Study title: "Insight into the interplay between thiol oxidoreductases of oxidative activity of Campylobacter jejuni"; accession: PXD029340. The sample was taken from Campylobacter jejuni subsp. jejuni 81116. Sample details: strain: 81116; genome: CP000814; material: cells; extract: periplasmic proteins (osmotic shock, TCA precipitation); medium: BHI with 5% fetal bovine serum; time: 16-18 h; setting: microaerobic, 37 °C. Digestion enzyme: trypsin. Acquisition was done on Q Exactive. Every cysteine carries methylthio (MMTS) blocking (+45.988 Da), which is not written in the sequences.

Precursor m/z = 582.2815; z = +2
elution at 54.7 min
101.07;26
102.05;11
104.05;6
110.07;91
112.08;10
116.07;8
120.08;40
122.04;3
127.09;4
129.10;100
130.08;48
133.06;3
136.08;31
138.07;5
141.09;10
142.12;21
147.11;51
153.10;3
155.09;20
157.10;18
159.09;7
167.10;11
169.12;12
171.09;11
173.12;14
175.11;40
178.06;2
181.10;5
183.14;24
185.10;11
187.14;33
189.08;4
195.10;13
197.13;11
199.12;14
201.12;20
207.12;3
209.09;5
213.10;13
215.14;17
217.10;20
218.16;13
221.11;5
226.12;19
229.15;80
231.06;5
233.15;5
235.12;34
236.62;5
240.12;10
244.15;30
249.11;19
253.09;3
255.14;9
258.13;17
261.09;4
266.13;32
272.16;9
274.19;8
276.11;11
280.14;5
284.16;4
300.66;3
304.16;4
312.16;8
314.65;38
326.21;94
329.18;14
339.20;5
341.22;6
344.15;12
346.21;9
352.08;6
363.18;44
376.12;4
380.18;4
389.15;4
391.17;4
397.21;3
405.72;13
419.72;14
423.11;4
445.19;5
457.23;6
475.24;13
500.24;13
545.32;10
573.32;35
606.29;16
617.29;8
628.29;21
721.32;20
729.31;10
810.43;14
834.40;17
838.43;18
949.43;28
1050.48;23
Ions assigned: 104.05 [immonium M]; 147.11 [y1]; 197.13 [b2-H2O]; 201.12 [y2-NH3]; 215.14 [b2]; 312.16 [b3-H2O]; 329.18 [y3-NH3]; 346.21 [y3]; 606.29 [y5]; 721.32 [y6]; 834.40 [y7]; 949.43 [y8]; 1050.48 [y9]
Best match: ITDLDMEQAK (strong, 90%)
Chemical formula: C48H82N12O19S
Precursor error: -4.8 ppm
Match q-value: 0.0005
Residues whose order the peaks leave open: M6-E7, Q8-A9